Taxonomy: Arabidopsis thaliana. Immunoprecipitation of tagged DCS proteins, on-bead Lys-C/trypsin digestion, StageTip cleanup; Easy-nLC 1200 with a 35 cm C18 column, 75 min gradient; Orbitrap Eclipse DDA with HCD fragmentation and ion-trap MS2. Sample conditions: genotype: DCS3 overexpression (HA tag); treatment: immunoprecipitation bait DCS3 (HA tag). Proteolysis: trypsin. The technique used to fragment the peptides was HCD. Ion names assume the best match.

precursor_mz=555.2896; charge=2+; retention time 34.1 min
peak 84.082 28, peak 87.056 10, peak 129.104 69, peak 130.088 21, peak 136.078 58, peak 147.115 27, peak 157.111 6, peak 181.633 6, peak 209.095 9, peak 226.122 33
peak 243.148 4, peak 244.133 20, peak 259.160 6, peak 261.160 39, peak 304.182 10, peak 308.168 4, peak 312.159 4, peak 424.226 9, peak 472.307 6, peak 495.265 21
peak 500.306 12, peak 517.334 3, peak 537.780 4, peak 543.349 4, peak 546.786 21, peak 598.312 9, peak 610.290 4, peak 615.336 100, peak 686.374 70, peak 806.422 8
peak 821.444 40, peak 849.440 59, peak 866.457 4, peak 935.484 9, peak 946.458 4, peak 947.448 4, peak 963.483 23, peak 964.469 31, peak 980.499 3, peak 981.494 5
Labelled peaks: 615.336: b5, 686.374: b6, 129.104: y1-H2O, 849.440: b7, 136.078: Y immonium, 821.444: a7, 261.160: y2, 84.082: K-NH3 immonium, 147.115: y1, 963.483: b8, 546.786: parent-NH3 2+, 130.088: y1-NH3, 495.265: y4, 244.133: y2-NH3, 500.306: b4, 87.056: N immonium, 304.182: b2, 424.226: y3, 935.484: y8-H2O, 598.312: b5-NH3, 806.422: y7, 472.307: a4, 243.148: y2-H2O, 308.168: b5 2+, 312.159: int(PVD), 610.290: y5, 946.458: b8-NH3
ID: RFPVDAYNK
Match confidence: 99%
Formula: C51H76N14O14
Calculated mass: 1108.5665 Da
Precursor mass error: -1.7 ppm
Backbone bonds with an ion: 6 of 8
Precursor neutral mass: 1108.565 Da